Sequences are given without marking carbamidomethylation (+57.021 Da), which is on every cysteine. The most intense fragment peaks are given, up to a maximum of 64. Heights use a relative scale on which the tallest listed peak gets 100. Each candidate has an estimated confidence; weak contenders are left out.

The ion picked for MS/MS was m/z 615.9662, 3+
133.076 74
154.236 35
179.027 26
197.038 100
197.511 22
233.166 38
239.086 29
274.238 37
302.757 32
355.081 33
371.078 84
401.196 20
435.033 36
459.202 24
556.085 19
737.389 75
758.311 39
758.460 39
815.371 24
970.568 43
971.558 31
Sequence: HSSFIDQFFGGTFEVK
Reliability: 0.60
Lower-ranked matches: anything else, 0.40
Measured neutral mass: 1844.877 Da
Fragment assignments: 459.202 = b4; 737.389 = y7; 815.371 = b7

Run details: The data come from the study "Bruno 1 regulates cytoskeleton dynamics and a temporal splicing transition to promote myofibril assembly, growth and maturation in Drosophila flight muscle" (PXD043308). The sample originates from Drosophila melanogaster. Conditions of this sample: material: flight muscle. The proteins had been digested by trypsin. Note that the data were acquired on Q Exactive HF with HCD fragmentation.